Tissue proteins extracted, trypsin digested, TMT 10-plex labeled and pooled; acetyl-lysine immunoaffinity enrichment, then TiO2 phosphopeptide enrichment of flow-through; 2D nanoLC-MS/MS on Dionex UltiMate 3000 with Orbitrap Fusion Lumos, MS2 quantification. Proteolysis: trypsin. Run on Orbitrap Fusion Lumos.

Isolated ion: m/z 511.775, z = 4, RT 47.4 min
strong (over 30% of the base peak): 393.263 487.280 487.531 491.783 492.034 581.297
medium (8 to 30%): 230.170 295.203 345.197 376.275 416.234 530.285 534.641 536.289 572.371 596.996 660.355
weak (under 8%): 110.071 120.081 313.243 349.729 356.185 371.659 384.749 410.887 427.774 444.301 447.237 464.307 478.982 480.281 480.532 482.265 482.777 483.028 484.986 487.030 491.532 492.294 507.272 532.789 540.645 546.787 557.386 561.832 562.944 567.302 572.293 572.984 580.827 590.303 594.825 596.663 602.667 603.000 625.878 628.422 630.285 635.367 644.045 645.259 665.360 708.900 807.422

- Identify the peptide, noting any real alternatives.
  {"[TMT6plex]-DAPFFRES[Phospho]PVGRK[TMT6plex]": "99%"}

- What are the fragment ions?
  120.081	Imm-F
230.170	whole tag
295.203	y3²⁺
345.197	b1
376.275	y1
384.749	y5-NH3²⁺
393.263	y5²⁺
416.234	b2
427.774	y6-H3PO4²⁺
482.265	b6²⁺
487.280	prec-H3PO4⁴⁺
487.531	prec-H3PO4⁴⁺ 13C
492.294	y7-H3PO4²⁺
507.272	prec-H2O⁴⁺
546.787	b7²⁺
567.302	y12³⁺
572.371	y3-NH3
581.297	b8-H3PO4²⁺
630.285	b8²⁺
660.355	b4
807.422	b5

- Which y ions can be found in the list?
  y1, y3, y5 and y12.

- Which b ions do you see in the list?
  b1, b2, b4, b5, b6, b7 and b8.